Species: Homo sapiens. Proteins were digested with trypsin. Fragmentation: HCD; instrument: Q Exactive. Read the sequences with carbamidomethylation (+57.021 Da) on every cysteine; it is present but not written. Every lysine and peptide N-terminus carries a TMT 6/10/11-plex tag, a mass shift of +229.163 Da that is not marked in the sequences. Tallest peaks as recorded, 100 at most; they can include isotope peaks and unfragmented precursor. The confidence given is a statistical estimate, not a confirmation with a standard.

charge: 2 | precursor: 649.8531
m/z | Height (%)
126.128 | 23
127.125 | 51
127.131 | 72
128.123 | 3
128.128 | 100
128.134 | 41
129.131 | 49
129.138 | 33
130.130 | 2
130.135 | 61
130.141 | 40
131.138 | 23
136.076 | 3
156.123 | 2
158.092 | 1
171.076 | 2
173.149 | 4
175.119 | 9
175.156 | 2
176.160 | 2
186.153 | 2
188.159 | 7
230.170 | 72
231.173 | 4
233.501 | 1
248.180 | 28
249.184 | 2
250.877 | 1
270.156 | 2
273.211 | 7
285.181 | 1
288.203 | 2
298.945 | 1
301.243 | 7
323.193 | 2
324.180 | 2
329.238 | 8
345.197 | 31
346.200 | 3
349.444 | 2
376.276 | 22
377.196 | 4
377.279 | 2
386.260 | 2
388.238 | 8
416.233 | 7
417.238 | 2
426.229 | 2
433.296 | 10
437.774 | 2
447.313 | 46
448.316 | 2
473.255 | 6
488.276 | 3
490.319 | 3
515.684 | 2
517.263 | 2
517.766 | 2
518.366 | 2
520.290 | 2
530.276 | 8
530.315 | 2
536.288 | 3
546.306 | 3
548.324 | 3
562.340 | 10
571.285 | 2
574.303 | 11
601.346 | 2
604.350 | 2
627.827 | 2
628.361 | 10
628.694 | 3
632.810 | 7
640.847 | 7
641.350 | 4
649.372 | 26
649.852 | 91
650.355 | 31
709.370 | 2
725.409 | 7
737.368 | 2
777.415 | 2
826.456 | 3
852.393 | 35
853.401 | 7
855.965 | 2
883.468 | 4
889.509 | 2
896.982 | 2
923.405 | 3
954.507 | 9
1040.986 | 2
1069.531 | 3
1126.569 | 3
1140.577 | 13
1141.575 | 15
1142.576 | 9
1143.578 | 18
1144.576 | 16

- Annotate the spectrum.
  376.276 (y1 +K), 447.313 (y2 +A), 562.340 (y3 +D), 725.409 (y4 +Y), 826.456 (y5 +T), 883.468 (y6 +G), 954.507 (y7 +A), 345.197 (b1 +N(+0.98)), 416.233 (b2 +A), 473.255 (b3 +G), 574.303 (b4 +T), 737.368 (b5 +Y), 852.393 (b6 +D), 388.238 (a2), 546.306 (a4), 709.370 (a5), 640.847 (prec-H2O++), 649.852 (prec++), 136.076 (immonium Y), 230.170 (cleaved tag), 126.128 (tag reporter), 127.125 (tag reporter), 127.131 (tag reporter), 128.123 (tag reporter), 128.128 (tag reporter), 128.134 (tag reporter), 129.131 (tag reporter), 129.138 (tag reporter), 130.130 (tag reporter), 130.135 (tag reporter), 130.141 (tag reporter), 131.138 (tag reporter), 231.173 (cleaved tag M+1), 346.200 (b1 M+1), 377.279 (y1 M+1), 417.238 (b2 M+1), 448.316 (y2 M+1), 641.350 (prec-H2O++ M+1), 650.355 (prec++ M+1), 853.401 (b6 M+1)

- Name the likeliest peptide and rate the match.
  N(+0.98)AGTYDAK, probability 99%

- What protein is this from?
  Tubulin polymerization-promoting protein family member 3 (TPPP3, Q9BW30), residues 166 to 173.

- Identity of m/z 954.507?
  At m/z 954.507: y7, corresponding to the last 7 residues (AGTYDAK), charge 1+.

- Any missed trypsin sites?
  None were missed.